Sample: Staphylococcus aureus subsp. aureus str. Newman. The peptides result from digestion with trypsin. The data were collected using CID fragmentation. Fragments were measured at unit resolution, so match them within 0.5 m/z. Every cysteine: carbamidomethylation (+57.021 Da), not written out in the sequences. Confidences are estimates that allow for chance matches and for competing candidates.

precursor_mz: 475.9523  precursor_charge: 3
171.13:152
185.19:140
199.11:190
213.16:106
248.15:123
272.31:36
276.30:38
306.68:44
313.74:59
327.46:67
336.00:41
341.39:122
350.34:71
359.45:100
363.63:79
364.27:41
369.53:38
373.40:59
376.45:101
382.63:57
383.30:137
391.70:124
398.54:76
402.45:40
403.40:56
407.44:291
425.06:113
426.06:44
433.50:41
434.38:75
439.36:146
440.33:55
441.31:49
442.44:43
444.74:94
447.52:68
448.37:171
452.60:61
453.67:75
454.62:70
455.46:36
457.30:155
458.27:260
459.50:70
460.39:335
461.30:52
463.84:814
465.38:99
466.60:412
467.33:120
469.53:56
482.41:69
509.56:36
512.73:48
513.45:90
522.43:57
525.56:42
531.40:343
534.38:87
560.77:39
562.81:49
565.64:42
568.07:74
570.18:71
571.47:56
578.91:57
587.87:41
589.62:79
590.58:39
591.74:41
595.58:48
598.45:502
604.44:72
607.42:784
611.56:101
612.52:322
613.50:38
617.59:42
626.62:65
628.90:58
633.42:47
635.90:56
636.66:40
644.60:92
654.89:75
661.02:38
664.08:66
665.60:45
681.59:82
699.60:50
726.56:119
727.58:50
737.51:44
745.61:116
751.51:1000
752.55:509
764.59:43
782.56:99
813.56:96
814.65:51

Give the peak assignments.
359.45,y3 +AIR
460.39,y4 +T
531.40,y5 +A
644.60,y6 +I
745.61,y7 +T
607.42,y11 2+
213.16,b2 +VI
681.59,b6
782.56,b7 +T
391.70,b7 2+
448.37,b8 2+ +I
513.45,y5-H2O
439.36,b8-H2O 2+
185.19,a2
341.39,b3 or b6 2+
461.30,y4 isotope

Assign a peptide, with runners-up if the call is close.
1) VIKNPETIATAIR (confident, 99%)

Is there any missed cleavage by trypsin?
The missed-cleavage count is 1, with no cut after K3.

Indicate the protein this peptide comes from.
Threonine synthase (thrC, A0A0H3KG89), residues 230 to 242.

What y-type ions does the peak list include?
y3, y4, y5, y6, y7 and y11.